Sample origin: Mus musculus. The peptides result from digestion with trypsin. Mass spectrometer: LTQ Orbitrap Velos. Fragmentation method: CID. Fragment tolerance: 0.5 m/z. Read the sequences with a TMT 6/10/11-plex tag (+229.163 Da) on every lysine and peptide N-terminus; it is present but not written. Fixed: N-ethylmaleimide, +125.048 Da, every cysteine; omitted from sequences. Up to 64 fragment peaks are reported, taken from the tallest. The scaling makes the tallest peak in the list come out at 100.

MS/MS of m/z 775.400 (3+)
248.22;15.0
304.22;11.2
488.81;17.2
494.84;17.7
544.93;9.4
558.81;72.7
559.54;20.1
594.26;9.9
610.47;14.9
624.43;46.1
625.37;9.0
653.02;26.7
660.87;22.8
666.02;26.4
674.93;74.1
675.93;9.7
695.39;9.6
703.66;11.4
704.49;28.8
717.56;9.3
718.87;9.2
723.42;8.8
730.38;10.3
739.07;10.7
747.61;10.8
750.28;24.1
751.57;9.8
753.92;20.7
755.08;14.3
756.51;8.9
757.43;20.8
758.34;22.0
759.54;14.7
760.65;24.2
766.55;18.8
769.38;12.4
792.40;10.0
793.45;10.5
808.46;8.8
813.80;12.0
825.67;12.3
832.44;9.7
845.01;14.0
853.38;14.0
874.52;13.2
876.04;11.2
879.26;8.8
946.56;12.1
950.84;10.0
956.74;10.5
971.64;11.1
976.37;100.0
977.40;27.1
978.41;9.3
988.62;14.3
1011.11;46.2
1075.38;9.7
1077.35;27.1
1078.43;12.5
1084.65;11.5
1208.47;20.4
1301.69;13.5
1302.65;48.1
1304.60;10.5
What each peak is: 304.22 [y2] | 488.81 [y7^2] | 494.84 [b6^2] | 558.81 [b7^2] | 624.43 [b8^2] | 666.02 [b9-H2O^2] | 674.93 [b9^2] | 695.39 [b4-NH3] | 723.42 [b10^2] | 750.28 [y5 or y11^2] | 769.38 [parent-H2O^3] | 808.46 [b5-NH3] | 825.67 [b5] | 853.38 [b12^2] | 879.26 [y6] | 946.56 [b13^2] | 971.64 [b6-NH3] | 976.37 [y7] | 977.40 [y7 isotope] | 988.62 [b6] | 1011.11 [b14^2] | 1075.38 [b15^2] | 1077.35 [y8] | 1078.43 [y8 isotope] | 1208.47 [y9]
Suggested sequence: RVINLYQMTPEMWEER - 99%
PTMs: only the fixed ones
Calculated monoisotopic mass: 2323.1656 Da
Explained intensity: 53%
Cleavages seen: 10 of 15
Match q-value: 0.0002
Organism: Mus musculus
Precursor neutral mass: 2323.178 Da